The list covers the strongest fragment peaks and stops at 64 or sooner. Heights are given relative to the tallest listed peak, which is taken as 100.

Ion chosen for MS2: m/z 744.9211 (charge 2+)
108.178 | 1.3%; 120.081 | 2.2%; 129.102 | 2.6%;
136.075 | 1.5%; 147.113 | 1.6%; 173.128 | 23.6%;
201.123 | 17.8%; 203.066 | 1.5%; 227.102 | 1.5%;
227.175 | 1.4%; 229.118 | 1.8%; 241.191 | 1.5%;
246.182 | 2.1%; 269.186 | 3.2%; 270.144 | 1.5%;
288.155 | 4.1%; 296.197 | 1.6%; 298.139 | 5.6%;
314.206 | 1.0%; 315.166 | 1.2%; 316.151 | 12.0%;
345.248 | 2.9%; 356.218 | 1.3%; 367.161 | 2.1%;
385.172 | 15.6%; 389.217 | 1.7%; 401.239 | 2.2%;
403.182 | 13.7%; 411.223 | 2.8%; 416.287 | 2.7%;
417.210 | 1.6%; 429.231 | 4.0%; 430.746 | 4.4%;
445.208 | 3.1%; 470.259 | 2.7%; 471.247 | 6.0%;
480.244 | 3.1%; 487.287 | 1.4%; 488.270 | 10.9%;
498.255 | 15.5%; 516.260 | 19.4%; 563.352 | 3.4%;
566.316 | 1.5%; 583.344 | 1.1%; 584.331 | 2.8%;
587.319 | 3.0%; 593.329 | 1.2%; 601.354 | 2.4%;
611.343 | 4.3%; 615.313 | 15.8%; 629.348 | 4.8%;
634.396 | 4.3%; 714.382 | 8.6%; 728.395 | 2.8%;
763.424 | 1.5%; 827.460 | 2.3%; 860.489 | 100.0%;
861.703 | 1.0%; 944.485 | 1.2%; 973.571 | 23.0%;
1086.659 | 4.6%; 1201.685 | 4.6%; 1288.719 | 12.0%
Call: SLSDLLPEAFAVVK 0.99
Mods: none | Elemental formula: C69H113N15O21 | Theoretical neutral mass: 1487.8235 Da | Mass error: +2.8 ppm | Backbone bonds with an ion: 12 of 13 | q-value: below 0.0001 | Observed mass: 1487.828 Da
Annotation:
120.081 imm(F)
129.102 y1-H2O
147.113 y1
173.128 a2
201.123 b2
203.066 internal-SD
227.102 internal-PE
227.175 internal-LL
229.118 internal-DL
246.182 y2
270.144 b3-H2O
288.155 b3
298.139 internal-PEA
316.151 internal-LSD
345.248 y3
385.172 b4-H2O
389.217 internal-AFAV
403.182 b4
411.223 internal-LPEA
416.287 y4
430.746 y8++
445.208 internal-PEAF
487.287 y9++
488.270 a5
498.255 b5-H2O
516.260 b5
563.352 y5
601.354 y11++
611.343 b6-H2O
615.313 internal-PEAFAV
629.348 b6
634.396 y6
763.424 y7
860.489 y8
973.571 y9
1086.659 y10
1201.685 y11
1288.719 y12

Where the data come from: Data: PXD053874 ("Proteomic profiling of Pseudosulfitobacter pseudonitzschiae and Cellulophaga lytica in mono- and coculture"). Organisms in this study: Cellulophaga lytica and Pseudosulfitobacter pseudonitzschiae. Experimental condition: material: cells from agar colonies; medium: RMAR agar (1.2% agar). The protein sample was treated with trypsin for digestion. The instrument in this experiment was Orbitrap Exploris 480; ions were fragmented by HCD.